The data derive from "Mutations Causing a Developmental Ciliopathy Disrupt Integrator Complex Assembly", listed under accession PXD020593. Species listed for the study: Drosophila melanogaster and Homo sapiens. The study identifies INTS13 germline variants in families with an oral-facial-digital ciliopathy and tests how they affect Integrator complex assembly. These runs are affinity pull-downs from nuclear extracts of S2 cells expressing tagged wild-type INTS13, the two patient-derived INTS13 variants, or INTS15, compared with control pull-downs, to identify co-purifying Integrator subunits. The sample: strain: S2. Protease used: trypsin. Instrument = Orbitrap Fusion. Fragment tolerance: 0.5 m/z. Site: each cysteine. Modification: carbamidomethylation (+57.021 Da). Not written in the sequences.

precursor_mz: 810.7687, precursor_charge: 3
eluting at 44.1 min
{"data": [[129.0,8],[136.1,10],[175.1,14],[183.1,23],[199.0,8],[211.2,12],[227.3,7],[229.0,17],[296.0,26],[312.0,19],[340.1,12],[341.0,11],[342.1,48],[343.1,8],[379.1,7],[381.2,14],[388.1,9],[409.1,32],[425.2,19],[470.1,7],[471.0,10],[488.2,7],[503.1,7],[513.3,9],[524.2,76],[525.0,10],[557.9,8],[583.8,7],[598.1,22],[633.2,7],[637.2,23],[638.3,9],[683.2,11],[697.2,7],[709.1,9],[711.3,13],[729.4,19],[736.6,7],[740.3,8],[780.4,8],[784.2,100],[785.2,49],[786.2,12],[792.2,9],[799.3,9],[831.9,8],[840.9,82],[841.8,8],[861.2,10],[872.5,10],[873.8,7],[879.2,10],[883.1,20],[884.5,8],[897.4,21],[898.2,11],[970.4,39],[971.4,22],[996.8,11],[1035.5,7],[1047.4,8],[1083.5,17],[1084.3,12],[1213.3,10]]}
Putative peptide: [Gln->pyro-Glu]-QALLDLIPIEEELSVPFDLHR - high
Modifications: cyclisation to pyroglutamate on the N-terminus
Chemical formula: C112H176N26O34
Calculated monoisotopic mass: 2429.2842 Da
Precursor error: +0.0 ppm
Bond coverage: 14 of 20
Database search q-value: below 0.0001
Protein: Drosophila dodeca-satellite protein 1 (Dp1, Q9U982)
Residues: 986-1006
Organism: Drosophila melanogaster
Observed mass: 2429.284 Da
Order taken from the database: Q1-A2, I9-E12, S14-V15, F17-D18
Assigned peaks: 175.1 [y1], 183.1 [b2], 296.0 [b3], 312.0 [y2], 409.1 [b4], 425.2 [y3], 524.2 [b5], 525.0 [b5 M+1], 637.2 [b6], 638.3 [b6 M+1], 784.2 [y6], 785.2 [y6 M+1], 792.2 [y13²⁺], 831.9 [y14-H2O²⁺], 840.9 [y14²⁺], 872.5 [b16²⁺], 897.4 [y15²⁺], 970.4 [y8], 971.4 [y8 M+1], 1083.5 [y9]